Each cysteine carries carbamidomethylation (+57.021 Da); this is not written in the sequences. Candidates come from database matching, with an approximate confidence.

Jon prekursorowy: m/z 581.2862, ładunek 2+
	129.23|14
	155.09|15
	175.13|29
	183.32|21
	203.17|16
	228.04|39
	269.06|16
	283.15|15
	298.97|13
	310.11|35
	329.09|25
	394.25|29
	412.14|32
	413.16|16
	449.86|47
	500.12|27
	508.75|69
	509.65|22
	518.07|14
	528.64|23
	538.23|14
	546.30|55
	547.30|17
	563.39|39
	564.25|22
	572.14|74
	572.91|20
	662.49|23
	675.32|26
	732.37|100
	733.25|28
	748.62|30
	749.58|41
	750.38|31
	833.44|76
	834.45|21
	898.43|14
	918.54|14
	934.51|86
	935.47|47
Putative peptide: AGVTTGEWGQR
Posterior probability: 99%
Modified residues: none | Share of listed intensity explained: 48% | Cleavages seen: 6 of 10 | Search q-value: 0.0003 | Taxon: Methylorubrum extorquens | Neutral mass: 1160.558 Da
Ions assigned: 175.13 is y1; 546.30 is y4; 675.32 is y5; 732.37 is y6; 833.44 is y7; 934.51 is y8; 228.04 is b3; 329.09 is b4 or y5-18^2; 572.14 is precursor-18^2; 547.30 is y4 iso1; 733.25 is y6 iso1; 834.45 is y7 iso1; 935.47 is y8 iso1

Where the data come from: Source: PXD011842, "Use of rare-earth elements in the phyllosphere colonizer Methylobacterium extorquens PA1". The biological source of the sample is Methylorubrum extorquens PA1. Sample conditions: strain: PA1; material: bacterial cells. Digested with trypsin. The mass spectrometer used was Orbitrap Fusion, with HCD as the fragmentation method. Low-resolution MS/MS; allow 0.5 m/z on fragment masses.